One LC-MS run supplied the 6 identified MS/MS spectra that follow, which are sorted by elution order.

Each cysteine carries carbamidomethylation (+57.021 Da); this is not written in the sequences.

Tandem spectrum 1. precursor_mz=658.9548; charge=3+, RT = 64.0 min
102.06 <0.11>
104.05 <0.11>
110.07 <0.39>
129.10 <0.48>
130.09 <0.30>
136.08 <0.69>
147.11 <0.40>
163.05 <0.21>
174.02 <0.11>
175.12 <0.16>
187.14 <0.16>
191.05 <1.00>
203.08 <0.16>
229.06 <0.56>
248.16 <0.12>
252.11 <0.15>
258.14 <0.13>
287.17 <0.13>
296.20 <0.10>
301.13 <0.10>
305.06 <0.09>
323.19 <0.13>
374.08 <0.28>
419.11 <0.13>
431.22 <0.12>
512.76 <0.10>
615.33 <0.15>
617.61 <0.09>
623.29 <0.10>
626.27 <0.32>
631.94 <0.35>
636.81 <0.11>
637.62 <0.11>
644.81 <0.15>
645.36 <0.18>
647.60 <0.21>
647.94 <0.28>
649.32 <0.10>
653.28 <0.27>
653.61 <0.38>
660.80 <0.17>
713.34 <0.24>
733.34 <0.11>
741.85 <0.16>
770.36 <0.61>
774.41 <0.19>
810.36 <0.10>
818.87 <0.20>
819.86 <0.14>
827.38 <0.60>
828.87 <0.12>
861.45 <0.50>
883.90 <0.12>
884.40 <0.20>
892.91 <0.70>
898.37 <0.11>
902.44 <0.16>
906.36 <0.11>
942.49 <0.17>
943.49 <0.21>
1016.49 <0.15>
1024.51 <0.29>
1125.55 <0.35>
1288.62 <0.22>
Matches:
* [+43.0058]-M[+15.9949]MNGGHYTYSENRVEK (98%)
Organism: Homo sapiens
Order taken from the database: N12-E15
Fragment matches:
- 102.06: imm(E)
- 104.05: imm(M)
- 110.07: imm(H)
- 129.10: y1-18
- 130.09: y1-17
- 136.08: imm(Y)
- 147.11: y1
- 163.05: a1
- 191.05: b1
- 252.11: int GGH
- 258.14: y2-18
- 301.13: int HY
- 323.19: y5^2+
- 419.11: b3-17
- 431.22: y7^2+
- 512.76: y8^2+
- 637.62: prec-64^3+
- 644.81: y10^2+
- 645.36: y5
- 653.28: prec-17^3+
- 653.61: prec-17^3+ isotope
- 713.34: y11^2+
- 733.34: y12-17^2+
- 741.85: y12^2+
- 770.36: y13^2+
- 774.41: y6
- 818.87: y14-17^2+
- 827.38: y14^2+
- 861.45: y7
- 883.90: y15-18^2+
- 884.40: y15-17^2+
- 892.91: y15^2+
- 906.36: b15-17^2+
- 1024.51: y8
- 1125.55: y9
- 1288.62: y10

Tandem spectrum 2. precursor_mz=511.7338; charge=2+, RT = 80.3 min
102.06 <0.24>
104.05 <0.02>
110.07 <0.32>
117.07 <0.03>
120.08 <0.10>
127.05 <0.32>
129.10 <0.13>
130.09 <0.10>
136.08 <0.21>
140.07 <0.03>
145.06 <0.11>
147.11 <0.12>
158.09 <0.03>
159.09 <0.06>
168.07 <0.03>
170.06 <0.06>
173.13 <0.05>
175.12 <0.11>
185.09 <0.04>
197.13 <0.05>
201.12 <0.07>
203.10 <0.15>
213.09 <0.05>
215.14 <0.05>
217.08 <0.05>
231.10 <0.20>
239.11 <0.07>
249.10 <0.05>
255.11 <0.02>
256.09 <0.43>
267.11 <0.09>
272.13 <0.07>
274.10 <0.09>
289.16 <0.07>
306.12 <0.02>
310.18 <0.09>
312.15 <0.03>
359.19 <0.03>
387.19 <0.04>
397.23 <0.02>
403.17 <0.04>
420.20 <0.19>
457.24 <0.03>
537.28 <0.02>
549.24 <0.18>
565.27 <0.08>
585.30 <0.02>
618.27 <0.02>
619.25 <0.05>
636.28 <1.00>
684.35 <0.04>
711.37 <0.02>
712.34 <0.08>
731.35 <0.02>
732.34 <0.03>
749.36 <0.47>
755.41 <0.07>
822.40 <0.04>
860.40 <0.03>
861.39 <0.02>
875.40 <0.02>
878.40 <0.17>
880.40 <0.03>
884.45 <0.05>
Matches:
* [+43.0058]-TEISEMNR (99%)
Organism: Homo sapiens
Order taken from the database: none
Fragment matches:
- 102.06: imm(E)
- 104.05: imm(M)
- 117.07: a1
- 145.06: b1
- 158.09: y1-17
- 173.13: int IS-28
- 175.12: y1
- 201.12: int IS
- 217.08: int SE
- 256.09: b2-18
- 272.13: y2-17
- 274.10: b2
- 289.16: y2
- 359.19: a3
- 387.19: b3
- 403.17: y3-17
- 420.20: y3
- 549.24: y4
- 618.27: y5-18
- 619.25: y5-17
- 636.28: y5
- 731.35: y6-18
- 749.36: y6
- 860.40: y7-18
- 878.40: y7

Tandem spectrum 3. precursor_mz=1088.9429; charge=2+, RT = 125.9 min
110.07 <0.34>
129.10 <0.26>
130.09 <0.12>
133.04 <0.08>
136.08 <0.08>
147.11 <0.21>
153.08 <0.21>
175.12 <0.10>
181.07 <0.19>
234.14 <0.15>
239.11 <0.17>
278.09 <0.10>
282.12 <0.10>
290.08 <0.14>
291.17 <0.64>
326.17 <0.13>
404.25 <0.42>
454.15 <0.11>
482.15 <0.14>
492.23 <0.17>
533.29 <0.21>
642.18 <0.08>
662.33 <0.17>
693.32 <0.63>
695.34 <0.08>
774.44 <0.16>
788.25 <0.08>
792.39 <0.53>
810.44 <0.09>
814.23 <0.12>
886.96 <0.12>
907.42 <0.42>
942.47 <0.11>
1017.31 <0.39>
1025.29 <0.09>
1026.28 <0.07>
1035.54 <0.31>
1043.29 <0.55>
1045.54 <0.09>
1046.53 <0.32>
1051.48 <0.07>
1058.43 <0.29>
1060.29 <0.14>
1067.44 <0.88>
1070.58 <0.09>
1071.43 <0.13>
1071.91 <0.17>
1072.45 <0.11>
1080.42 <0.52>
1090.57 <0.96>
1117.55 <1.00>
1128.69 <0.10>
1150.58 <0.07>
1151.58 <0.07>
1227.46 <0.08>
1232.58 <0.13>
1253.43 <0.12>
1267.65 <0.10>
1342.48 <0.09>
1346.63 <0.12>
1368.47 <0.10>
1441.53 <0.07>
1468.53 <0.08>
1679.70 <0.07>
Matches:
* [+43.0058]-HTGCCGDNDPIDVCEIGSK (99%)
Organism: Homo sapiens
Order taken from the database: G3-D7, P10-I11
Fragment matches:
- 110.07: imm(H)
- 129.10: y1-18
- 130.09: y1-17
- 133.04: imm(C(cam))
- 147.11: y1
- 153.08: a1
- 181.07: b1
- 234.14: y2
- 282.12: b2
- 290.08: int CE
- 291.17: y3
- 326.17: int DPI
- 404.25: y4
- 533.29: y5
- 693.32: y6
- 792.39: y7
- 907.42: y8
- 1043.29: b9-17
- 1080.42: prec-17^2+
- 1117.55: y10
- 1232.58: y11
- 1253.43: b11-17
- 1346.63: y12
- 1368.47: b12-17

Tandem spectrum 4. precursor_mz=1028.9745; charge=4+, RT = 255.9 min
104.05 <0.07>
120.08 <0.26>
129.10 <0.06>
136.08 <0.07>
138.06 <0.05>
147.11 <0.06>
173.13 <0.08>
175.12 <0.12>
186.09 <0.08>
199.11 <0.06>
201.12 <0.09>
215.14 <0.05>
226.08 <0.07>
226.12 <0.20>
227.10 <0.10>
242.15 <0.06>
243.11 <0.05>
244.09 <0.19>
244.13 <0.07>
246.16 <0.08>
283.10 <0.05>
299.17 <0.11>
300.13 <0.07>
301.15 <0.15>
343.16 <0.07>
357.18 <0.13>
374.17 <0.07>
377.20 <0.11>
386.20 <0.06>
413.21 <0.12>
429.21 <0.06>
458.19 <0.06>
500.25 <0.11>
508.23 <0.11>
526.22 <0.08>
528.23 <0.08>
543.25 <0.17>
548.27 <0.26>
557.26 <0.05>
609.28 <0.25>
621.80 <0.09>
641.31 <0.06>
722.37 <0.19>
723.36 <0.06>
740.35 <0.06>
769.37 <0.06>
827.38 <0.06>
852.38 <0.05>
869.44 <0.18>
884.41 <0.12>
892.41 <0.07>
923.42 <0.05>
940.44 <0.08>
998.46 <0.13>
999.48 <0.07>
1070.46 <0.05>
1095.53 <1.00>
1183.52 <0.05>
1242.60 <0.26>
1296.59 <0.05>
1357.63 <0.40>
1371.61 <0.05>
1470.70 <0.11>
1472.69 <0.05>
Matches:
* [+43.0058]-SLGQNPTEAELQDMINEVDADGNGTIDFPEFLTMMAR (90%)
Order taken from the database: S1-L2, P6-E10, L11-T25, P29-E30
Fragment matches:
- 104.05: imm(M)
- 120.08: imm(F)
- 175.12: y1
- 186.09: int GQ
- 199.11: int PT
- 215.14: int TI
- 226.12: b2-18
- 227.10: int PE
- 242.15: int LQ
- 243.11: int QN
- 244.09: int QD
- 244.13: b2
- 246.16: y2
- 299.17: int LGQ
- 300.13: int GQN
- 301.15: b3
- 343.16: int NEV
- 357.18: int LQD
- 374.17: int FPE
- 377.20: y3
- 386.20: int NGTI
- 413.21: int LGQN
- 429.21: b4
- 458.19: int NEVD
- 508.23: y4
- 526.22: b5-17
- 528.23: int PTEAE
- 543.25: b5
- 548.27: y9^2+
- 609.28: y5
- 621.80: y10^2+
- 641.31: int PTEAEL
- 722.37: y6
- 852.38: b8-18
- 869.44: y7
- 923.42: b9-18
- 1070.46: b10
- 1095.53: y9
- 1242.60: y10
- 1357.63: y11
- 1470.70: y12

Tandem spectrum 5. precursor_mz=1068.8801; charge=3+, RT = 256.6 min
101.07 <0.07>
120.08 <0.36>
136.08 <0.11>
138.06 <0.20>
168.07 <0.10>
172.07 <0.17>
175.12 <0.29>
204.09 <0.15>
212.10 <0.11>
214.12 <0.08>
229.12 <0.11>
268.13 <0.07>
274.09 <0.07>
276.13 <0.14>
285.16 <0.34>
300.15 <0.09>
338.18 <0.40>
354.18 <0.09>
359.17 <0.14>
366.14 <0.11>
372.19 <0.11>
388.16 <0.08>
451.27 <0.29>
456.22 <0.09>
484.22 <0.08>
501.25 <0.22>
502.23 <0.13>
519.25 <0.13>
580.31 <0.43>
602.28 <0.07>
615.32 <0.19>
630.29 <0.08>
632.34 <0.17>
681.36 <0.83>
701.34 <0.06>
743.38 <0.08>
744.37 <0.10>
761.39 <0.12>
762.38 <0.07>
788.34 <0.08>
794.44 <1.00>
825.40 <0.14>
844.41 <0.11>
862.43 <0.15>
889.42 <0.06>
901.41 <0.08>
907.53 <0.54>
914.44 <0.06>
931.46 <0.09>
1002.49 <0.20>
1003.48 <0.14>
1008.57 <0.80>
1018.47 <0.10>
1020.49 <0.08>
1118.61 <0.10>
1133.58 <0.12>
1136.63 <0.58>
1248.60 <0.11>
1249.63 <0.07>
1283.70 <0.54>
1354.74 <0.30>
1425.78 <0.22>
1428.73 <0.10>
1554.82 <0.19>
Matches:
* NGLSFIETSALDSTNVEAAFQTILTEIYR at M+1 (90%)
Organism: Homo sapiens
Order taken from the database: N1-G2, E7-T8, S9-L11, S13-V16
Fragment matches:
- 101.07: imm(Q)
- 120.08: imm(F)
- 136.08: imm(Y)
- 172.07: b2
- 175.12: y1
- 214.12: int NV
- 229.12: int LD
- 268.13: b3-17
- 276.13: int FQ
- 285.16: b3
- 300.15: int ALD
- 338.18: y2
- 354.18: b4-18
- 372.19: b4
- 451.27: y3
- 501.25: b5-18
- 502.23: b5-17
- 519.25: b5
- 580.31: y4
- 615.32: b6-17
- 632.34: b6
- 681.36: y5
- 743.38: b7-18
- 794.44: y6
- 862.43: b8
- 907.53: y7
- 931.46: b9-18
- 1002.49: b10-18
- 1003.48: b10-17
- 1008.57: y8
- 1133.58: b11
- 1136.63: y9
- 1248.60: b12
- 1283.70: y10
- 1354.74: y11
- 1425.78: y12
- 1554.82: y13

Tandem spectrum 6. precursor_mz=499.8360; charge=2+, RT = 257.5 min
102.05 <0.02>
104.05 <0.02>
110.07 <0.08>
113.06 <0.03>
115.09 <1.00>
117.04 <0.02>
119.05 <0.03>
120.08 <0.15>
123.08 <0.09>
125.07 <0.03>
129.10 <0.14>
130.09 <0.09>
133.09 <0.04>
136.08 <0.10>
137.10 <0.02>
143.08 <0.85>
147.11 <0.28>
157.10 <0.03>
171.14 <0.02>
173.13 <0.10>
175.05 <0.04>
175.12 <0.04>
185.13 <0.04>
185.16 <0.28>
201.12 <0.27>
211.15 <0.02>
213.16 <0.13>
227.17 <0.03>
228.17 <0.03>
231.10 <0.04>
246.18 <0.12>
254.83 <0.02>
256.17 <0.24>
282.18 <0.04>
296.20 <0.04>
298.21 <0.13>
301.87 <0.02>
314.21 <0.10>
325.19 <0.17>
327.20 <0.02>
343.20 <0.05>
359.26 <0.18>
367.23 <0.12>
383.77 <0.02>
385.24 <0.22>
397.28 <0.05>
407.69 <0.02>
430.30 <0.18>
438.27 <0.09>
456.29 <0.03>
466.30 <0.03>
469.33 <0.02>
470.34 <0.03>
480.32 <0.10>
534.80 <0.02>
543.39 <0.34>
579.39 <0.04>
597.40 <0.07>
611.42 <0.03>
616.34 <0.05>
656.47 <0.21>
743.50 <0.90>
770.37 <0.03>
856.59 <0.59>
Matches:
* [+43.0058]-VLSLLALVK (99%)
Organism: Homo sapiens
Order taken from the database: none
Fragment matches:
- 115.09: a1
- 129.10: y1-18
- 130.09: y1-17
- 143.08: b1
- 147.11: y1
- 173.13: int LS-28
- 185.13: int LA
- 185.16: int LV-28
- 201.12: int LS
- 213.16: int LV
- 227.17: int LL
- 228.17: a2
- 246.18: y2
- 256.17: b2
- 296.20: int LSL-18
- 298.21: int LLA
- 314.21: int LSL
- 325.19: b3-18
- 343.20: b3
- 359.26: y3
- 385.24: int SLLA
- 397.28: int LALV
- 430.30: y4
- 438.27: b4-18
- 543.39: y5
- 656.47: y6
- 743.50: y7
- 856.59: y8

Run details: This one is from Homo sapiens. The sample: material: cell line; strain: KURAMOCHI. The peptides come from proteins digested with trypsin. Peptide fragmentation: HCD.